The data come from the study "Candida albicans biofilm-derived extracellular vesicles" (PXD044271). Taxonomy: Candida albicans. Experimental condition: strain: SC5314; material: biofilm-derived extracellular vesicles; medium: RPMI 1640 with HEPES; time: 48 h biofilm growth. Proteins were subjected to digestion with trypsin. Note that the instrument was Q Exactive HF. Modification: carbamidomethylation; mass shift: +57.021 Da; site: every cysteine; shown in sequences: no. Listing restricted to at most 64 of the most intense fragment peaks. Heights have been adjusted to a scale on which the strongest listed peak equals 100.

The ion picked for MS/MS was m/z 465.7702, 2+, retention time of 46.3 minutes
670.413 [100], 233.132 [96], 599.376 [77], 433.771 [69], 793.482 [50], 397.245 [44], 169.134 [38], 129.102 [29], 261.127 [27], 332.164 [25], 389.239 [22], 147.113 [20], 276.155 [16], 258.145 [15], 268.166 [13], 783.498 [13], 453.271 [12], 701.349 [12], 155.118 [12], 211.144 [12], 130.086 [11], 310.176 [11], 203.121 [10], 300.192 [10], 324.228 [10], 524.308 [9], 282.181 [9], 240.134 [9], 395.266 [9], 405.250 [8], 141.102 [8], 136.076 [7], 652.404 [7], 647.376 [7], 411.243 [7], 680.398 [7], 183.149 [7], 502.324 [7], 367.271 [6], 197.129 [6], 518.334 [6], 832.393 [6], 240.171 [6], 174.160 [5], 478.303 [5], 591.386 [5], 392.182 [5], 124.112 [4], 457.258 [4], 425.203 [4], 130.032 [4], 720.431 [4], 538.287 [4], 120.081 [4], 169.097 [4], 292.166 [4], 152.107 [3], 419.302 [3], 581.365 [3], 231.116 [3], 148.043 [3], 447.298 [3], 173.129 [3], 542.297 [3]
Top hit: M[Oxidation]IAPLLEK, confident
PTMs: oxidation on M1
Formula: C42H75N9O12S
Bond coverage: 7 of 7
Protein's organism: Candida albicans
Precursor neutral mass: 929.526 Da
Order not fixed by the main ion series: none
Annotation:
670.413 [100] [y6], 233.132 [96] [a2], 599.376 [77] [y5], 433.771 [69] [prec-CH4SO^2+], 793.482 [50] [unknown], 397.245 [44] [unknown], 169.134 [38] [unknown], 129.102 [29] [y1-H2O], 261.127 [27] [b2], 332.164 [25] [b3], 389.239 [22] [y3], 147.113 [20] [y1], 276.155 [16] [y2], 258.145 [15] [y2-H2O], 268.166 [13] [b3-CH4SO], 783.498 [13] [y7], 453.271 [12] [internal PLLE], 701.349 [12] [unknown], 155.118 [12] [unknown], 211.144 [12] [internal PL], 130.086 [11] [y1-NH3], 310.176 [11] [unknown], 203.121 [10] [unknown], 300.192 [10] [y5^2+], 324.228 [10] [internal PLL], 524.308 [9] [unknown], 282.181 [9] [internal IAP], 240.134 [9] [unknown], 395.266 [9] [internal IAPL], 405.250 [8] [unknown], 141.102 [8] [internal AP-CO], 136.076 [7] [unknown], 652.404 [7] [y6-H2O], 647.376 [7] [unknown], 411.243 [7] [unknown], 680.398 [7] [unknown], 183.149 [7] [internal PL-CO], 502.324 [7] [y4], 367.271 [6] [unknown], 197.129 [6] [b2-CH4SO], 518.334 [6] [unknown], 832.393 [6] [unknown], 240.171 [6] [unknown], 174.160 [5] [unknown], 478.303 [5] [b5-CH4SO], 591.386 [5] [b6-CH4SO], 392.182 [5] [unknown], 124.112 [4] [unknown], 457.258 [4] [prec-NH3^2+], 425.203 [4] [unknown], 130.032 [4] [unknown], 720.431 [4] [b7-CH4SO], 538.287 [4] [unknown], 120.081 [4] [unknown], 169.097 [4] [internal AP], 292.166 [4] [unknown], 152.107 [3] [unknown], 419.302 [3] [unknown], 581.365 [3] [y5-H2O], 231.116 [3] [unknown], 148.043 [3] [unknown], 447.298 [3] [unknown], 173.129 [3] [unknown], 542.297 [3] [b5]